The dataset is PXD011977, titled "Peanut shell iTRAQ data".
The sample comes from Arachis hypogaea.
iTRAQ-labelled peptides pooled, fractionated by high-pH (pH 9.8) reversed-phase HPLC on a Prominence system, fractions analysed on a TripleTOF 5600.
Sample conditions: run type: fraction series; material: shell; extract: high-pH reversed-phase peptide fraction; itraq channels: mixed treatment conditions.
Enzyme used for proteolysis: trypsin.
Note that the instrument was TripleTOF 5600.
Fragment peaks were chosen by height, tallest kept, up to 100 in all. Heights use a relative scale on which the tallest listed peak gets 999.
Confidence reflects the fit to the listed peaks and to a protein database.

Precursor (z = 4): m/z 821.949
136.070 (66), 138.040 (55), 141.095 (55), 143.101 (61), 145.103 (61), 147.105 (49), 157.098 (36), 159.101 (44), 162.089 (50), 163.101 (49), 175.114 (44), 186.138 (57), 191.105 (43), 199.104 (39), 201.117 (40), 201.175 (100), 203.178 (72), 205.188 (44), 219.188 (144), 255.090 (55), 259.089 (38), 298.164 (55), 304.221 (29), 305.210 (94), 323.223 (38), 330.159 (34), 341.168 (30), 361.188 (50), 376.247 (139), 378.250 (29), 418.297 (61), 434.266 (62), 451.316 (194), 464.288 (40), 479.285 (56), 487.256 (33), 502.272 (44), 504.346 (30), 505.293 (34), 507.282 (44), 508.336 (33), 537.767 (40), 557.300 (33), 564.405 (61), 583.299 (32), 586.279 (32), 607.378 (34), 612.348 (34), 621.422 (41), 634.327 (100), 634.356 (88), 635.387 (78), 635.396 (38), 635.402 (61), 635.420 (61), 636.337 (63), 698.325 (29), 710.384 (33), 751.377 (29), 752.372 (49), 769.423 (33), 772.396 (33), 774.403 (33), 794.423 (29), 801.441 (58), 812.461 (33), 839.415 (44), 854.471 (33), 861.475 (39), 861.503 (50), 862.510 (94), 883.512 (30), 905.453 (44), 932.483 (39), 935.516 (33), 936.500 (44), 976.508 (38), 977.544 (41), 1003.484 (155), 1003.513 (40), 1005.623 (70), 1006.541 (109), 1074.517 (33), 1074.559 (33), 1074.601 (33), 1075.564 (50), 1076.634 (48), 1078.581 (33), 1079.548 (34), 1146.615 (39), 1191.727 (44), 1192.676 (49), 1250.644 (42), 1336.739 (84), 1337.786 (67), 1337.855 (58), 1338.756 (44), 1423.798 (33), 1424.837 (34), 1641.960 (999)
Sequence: [iTRAQ8plex]-EAEPSNAAVESEPLPSIIAVDPEPSK[iTRAQ8plex]
Chance of being right: 0.90
Other possibilities: none close
Mods: an iTRAQ 8-plex tag on the N-terminus and an iTRAQ 8-plex tag on K26
Formula: C130[13C]14H234N34[15N]2O50
Explained intensity: 11%
Protein: Proton pump-interactor (Ahy_A10g046850, A0A445B0V3)
Location: 451-476
Precursor neutral mass: 3283.767 Da
Peak labels: 305.21 -> whole tag | 451.32 -> y1 | 505.29 -> b2 | 634.33 -> b3 | 635.40 -> y3 | 861.50 -> y5 | 976.51 -> y6 | 1003.51 -> b7 | 1074.52 -> b8 | 1146.62 -> y8